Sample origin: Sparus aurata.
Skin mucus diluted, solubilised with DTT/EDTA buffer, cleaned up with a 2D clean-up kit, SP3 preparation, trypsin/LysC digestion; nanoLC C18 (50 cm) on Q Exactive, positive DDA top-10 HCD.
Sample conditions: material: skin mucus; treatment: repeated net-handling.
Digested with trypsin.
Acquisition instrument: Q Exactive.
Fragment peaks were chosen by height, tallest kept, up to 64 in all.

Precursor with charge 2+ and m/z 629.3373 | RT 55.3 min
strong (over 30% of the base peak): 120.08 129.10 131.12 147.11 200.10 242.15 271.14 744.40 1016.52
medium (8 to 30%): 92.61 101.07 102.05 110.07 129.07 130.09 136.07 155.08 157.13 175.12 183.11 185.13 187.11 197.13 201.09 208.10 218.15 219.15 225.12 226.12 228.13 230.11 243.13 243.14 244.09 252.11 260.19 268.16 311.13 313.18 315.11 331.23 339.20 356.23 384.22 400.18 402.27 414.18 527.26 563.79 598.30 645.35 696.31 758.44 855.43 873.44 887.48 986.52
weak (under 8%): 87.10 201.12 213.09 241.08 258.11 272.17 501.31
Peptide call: LQEELNEAALK
Confidence: high, 99%
PTMs: none | Elemental formula: C54H92N14O20 | Theoretical neutral mass: 1256.6612 Da | Cleavages seen: 8 of 10 | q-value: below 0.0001 | Protein: Golgin A4 (GOLGA4, A0A671YR02) | Location: 1123-1133 | Observed mass: 1256.660 Da | Order not fixed by the main ion series: L1-Q2, N6-E7
Marked peaks:
ion	m/z
y1	147.11
b2	242.15
y9	1016.52
y1-H2O	129.10
y1-NH3	130.09
y3	331.23
Imm-Q	101.07
b2-NH3	225.12
Imm-E	102.05
y6	645.35
y10-H2O^2	563.79
y8	887.48
y7	758.44
y4	402.27
y2	260.19